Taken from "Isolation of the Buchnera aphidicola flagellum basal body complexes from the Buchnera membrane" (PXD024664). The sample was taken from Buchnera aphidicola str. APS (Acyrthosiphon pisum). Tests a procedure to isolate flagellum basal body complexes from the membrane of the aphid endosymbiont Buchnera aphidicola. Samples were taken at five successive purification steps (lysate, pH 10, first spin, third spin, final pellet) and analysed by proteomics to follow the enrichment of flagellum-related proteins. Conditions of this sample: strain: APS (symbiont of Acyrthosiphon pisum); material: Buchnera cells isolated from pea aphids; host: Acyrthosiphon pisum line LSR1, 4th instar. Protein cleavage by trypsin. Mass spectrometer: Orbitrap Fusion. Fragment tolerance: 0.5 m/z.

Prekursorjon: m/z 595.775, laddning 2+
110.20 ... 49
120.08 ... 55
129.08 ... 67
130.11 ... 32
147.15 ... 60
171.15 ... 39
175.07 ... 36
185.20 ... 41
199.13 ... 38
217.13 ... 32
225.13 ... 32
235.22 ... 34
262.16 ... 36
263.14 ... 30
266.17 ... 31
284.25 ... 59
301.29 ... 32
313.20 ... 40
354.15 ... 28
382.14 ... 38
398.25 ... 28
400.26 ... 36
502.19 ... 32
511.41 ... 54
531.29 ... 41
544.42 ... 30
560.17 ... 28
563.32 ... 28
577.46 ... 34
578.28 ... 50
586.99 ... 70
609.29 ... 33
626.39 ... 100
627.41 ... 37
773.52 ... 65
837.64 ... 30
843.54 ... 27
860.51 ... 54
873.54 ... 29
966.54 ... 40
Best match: ESNSFDLNHK (confidence 99%)
PTMs: none
Molecular formula: C50H75N15O19
Theoretical neutral mass: 1189.5364 Da
Share of listed intensity explained: 51%
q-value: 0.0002
From protein: Translation initiation factor IF-2 (infB, P57458)
Location: 169-178
Measured neutral mass: 1189.535 Da
Fragment ions:
y1: 147.15
y2: 284.25
y3: 398.25
y4: 511.41
y5: 626.39
y6: 773.52
y7: 860.51
y9++: 531.29
b2: 217.13
y7-NH3: 843.54
b2-H2O: 199.13
b3-H2O: 313.20
b4-H2O: 400.26
parent-H2O++: 586.99
Imm-H: 110.20
Imm-F: 120.08
y5 13C: 627.41